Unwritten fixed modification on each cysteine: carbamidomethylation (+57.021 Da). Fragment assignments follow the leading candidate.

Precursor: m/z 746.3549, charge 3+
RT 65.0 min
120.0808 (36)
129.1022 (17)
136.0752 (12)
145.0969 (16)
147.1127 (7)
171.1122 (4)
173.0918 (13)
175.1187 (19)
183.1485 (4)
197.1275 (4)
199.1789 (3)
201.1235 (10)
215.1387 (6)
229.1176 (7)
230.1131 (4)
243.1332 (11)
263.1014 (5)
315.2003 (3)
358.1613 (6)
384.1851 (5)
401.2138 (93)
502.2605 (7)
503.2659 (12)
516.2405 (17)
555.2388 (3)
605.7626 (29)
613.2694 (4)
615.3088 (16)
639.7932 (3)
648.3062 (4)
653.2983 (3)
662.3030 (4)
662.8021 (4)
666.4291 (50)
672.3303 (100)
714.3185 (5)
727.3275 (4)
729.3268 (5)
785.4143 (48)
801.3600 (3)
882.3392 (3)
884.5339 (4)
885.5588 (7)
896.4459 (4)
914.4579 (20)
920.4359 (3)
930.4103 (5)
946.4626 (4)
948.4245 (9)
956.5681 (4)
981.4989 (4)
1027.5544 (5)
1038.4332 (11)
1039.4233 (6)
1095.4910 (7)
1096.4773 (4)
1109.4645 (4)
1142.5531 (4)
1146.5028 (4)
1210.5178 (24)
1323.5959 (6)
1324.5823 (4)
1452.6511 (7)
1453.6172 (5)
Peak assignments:
ion	m/z
y1 +R	175.12
y3 +PE	401.21
y4 +D	516.24
y5 +V	615.31
y6 +G	672.33
y7 +L	785.41
y8 +E	914.46
b2 +TA	173.09
b3 +G	230.11
b10	1095.49
b11 +D	1210.52
b11++	605.76
b12 +L	1323.60
b12++	662.30
b13 +E	1452.65
y3-NH3	384.19
y8-H2O	896.45
b12-H2O++	653.30
a2	145.10
internal IG	171.11
internal DL-CO	201.12
internal LE-CO	215.14
internal DL	229.12
internal LE	243.13
internal DLE	358.16
imm. Y	136.08
b12++ M+1	662.80
Putative IDs:
  TAGTMHIGYYDLELGVDPER (99%)
Elemental formula: C98H149N25O33S | Calculated monoisotopic mass: 2236.0470 Da | Share of listed intensity explained: 65% | Backbone bonds with an ion: 11 of 19 | Protein: Mammalian ependymin-related protein 1 (EPDR1, A0A2B4S3F7) | Order taken from the database: T1-A2, T4-Y10, P18-E19

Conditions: The sample was sourced from Stylophora pistillata. Sample conditions: material: whole body tissue; treatment: seawater pCO2 ~940 ppm; time: 62 days; medium: seawater at 28 C; method: Q Exactive HF, label-free. Protease used: trypsin. Fragmented by HCD.